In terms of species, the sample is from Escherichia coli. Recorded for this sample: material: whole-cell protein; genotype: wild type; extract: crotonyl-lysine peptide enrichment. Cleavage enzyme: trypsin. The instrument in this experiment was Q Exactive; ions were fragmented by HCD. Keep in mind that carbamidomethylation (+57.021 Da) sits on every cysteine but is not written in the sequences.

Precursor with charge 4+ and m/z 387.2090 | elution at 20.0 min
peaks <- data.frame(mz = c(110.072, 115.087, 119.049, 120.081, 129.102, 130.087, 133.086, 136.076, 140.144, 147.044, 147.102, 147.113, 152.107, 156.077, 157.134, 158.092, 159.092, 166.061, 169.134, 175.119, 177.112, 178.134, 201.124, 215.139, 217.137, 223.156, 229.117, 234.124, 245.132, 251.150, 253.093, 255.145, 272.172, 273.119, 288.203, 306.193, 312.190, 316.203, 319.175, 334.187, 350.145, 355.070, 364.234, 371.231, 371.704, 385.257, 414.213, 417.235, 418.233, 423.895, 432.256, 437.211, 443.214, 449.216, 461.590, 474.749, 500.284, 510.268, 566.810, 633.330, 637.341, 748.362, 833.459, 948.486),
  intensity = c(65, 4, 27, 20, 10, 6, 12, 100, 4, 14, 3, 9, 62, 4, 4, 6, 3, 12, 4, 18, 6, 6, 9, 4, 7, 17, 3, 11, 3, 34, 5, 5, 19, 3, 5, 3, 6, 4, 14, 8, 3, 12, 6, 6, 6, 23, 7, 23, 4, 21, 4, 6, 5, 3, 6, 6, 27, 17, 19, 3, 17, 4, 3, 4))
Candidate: YLHLADK[+68.0262]HDLPR
Assignment confidence: 99%
Molecular formula: C71H108N20O19
Calculated monoisotopic mass: 1544.8100 Da
Intensity explained: 62%
Protein match: Protein tas (tas, P0A9T4)
Measured neutral mass: 1544.807 Da
Order not shown by the fragments: none
Fragment matches:
110.072	Imm-H
136.076	Imm-Y
158.092	y1-NH3
175.119	y1
201.124	DL-CO internal
223.156	LH-CO internal
229.117	DL internal
251.150	LH internal
253.093	HD internal
255.145	y2-NH3
272.172	y2
306.193	K[+68.0262]H-CO internal
319.175	y5++
334.187	K[+68.0262]H internal
364.234	LHL internal
385.257	y3
414.213	b3
417.235	y6++
423.895	y10+++
449.216	DK[+68.0262]H internal
461.590	y11+++
474.749	y7++
500.284	y4
510.268	y8++
566.810	y9++
637.341	y5
833.459	y6
948.486	y7